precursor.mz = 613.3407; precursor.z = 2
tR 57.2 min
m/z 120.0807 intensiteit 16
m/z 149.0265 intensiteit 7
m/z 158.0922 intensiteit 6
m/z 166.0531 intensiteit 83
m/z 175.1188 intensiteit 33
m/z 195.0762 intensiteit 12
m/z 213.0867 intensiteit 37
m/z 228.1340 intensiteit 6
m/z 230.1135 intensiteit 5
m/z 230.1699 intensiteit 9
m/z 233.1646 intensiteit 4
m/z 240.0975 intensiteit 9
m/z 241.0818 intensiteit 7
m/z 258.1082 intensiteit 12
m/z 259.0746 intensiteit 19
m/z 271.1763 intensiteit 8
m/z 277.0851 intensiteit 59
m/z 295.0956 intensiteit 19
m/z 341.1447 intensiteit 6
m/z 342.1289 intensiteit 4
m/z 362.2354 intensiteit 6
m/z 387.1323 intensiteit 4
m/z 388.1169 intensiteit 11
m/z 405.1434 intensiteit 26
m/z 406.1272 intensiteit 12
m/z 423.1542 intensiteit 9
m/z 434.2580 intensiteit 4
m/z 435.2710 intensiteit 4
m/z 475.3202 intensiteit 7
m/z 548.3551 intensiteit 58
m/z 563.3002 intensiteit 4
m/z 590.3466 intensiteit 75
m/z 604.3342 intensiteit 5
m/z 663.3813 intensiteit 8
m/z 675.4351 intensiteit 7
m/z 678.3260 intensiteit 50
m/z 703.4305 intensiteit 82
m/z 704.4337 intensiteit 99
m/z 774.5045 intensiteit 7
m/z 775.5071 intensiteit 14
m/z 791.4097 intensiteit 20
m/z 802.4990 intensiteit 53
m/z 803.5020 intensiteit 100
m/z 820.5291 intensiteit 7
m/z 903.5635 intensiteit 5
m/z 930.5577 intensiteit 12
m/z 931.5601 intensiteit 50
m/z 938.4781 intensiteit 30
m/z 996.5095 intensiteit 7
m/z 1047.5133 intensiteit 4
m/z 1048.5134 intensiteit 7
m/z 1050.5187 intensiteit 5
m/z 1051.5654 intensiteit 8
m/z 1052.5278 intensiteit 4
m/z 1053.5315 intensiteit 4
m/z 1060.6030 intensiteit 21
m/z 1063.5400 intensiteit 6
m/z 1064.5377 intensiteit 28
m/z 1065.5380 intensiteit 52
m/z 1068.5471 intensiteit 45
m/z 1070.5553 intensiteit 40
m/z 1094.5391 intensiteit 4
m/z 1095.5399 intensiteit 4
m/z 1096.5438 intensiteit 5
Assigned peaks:
Imm-F	120.0807
y1-NH3	158.0922
y1	175.1188
y2-NH3	271.1763
b1	434.2580
y3	435.2710
y4	548.3551
b2	563.3002
precursor-H2O²⁺	604.3342
y5	663.3813
b3	678.3260
b4	791.4097
b5	938.4781
b6	1051.5654
ID: (+304.21)-EEDIFIR
P(correct): 0.50
Next best: (+304.21)-EEDLFLR (confidence 0.50)
Leucine and isoleucine cannot be told apart here.
Precursor neutral mass: 1224.667 Da

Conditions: The specimen is from Mus musculus. Experimental condition: extract: streptavidin-enriched biotinylated proteins; fraction: fraction 1. Proteins were subjected to digestion with trypsin. The peptide ions were fragmented by HCD.